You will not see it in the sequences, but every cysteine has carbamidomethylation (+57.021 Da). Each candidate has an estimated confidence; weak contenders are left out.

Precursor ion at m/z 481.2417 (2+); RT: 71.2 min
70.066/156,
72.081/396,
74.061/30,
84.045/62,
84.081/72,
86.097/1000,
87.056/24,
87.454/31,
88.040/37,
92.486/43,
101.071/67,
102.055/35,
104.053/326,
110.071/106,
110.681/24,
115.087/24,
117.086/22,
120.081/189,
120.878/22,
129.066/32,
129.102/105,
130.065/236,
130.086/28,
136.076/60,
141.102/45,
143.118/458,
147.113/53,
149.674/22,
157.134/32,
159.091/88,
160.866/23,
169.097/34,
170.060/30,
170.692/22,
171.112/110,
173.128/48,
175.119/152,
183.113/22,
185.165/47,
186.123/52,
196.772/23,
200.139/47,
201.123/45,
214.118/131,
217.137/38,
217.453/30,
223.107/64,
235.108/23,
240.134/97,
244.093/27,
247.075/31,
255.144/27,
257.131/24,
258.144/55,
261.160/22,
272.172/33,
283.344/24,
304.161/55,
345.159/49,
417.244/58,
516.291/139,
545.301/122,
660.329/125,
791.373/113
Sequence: GLMDQLER (near certain, 99%)
Formula: C39H68N12O14S | Precursor error: -1.1 ppm | Bond coverage: 6 of 7 | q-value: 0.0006 | Species: Dicentrarchus labrax | Precursor neutral mass: 960.469 Da
Assigned peaks: 175.12 is y1 | 304.16 is y2 | 417.24 is y3 | 545.30 is y4 | 660.33 is y5 | 791.37 is y6 | 171.11 is b2 | 143.12 is a2 | 244.09 is DQ internal | 247.08 is MD internal | 84.05 is Imm-E-H2O | 86.10 is Imm-L/I | 88.04 is Imm-D | 101.07 is Imm-Q | 102.06 is Imm-E | 104.05 is Imm-M

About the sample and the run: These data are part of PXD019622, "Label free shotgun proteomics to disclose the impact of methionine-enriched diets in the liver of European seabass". Derived from Dicentrarchus labrax. European seabass juveniles were fed plant-based diets with four dietary methionine levels (0.77%, 1%, 1.36% and 1.66% w/w; 1% is the reference diet) for 85 days in triplicate tanks. Liver proteomes of three fish per tank (nine per diet) were compared by label-free shotgun proteomics to assess the hepatic response to methionine supplementation. Proteins were subjected to digestion with trypsin. The peptides were measured on Q Exactive.